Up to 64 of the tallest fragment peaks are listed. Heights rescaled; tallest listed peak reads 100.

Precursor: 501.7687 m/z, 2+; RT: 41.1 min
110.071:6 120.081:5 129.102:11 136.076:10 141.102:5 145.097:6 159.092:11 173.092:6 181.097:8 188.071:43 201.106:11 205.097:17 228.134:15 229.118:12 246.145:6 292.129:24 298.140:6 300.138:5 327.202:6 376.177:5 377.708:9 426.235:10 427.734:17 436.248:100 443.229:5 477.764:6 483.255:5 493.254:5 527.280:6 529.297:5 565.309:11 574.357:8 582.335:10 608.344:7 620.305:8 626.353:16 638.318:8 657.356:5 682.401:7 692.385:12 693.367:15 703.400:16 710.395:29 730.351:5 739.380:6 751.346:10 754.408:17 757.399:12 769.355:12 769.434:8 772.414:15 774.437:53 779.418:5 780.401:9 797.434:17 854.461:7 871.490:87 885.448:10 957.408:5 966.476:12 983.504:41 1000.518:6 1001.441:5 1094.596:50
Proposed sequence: MPAEKTVQV
Certainty: 99%
Lower-ranked matches: none found
Mods: none; Chemical formula: C43H75N11O14S; Calculated mass: 1001.5216 Da; Explained intensity: 45%; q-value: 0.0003; Protein match: Phospholipase B-like 1 (PLBD1, Q6P4A8); Neutral mass: 1001.523 Da; Order not fixed by the main ion series: K5-V7
Ion assignments: a2 = 201.11, y2-H2O = 228.13, y2-NH3 = 229.12, y2 = 246.15, int. PAE = 298.14, b3 = 300.14, y3-H2O = 327.20, int. PAEK = 426.24, y8-NH3²⁺ = 427.73, y8²⁺ = 436.25, b8²⁺ = 443.23, precursor-NH3²⁺ = 493.25, int. PAEKT = 527.28, y5 = 574.36, int. PAEKTV = 626.35, y6 = 703.40, b7-H2O = 739.38, b7 = 757.40, y7 = 774.44, y8-NH3 = 854.46, y8 = 871.49, b8 = 885.45

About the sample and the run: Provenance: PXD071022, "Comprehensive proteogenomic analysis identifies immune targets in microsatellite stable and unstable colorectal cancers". The sample was taken from Homo sapiens. Conditions of this sample: material: primary tumor tissue (colon); clinical group: colorectal adenocarcinoma; extract: HLA class I peptides (W6/32 immunoprecipitation). The experiment did not involve protease digestion of the sample. Instrument of acquisition: Orbitrap Ascend.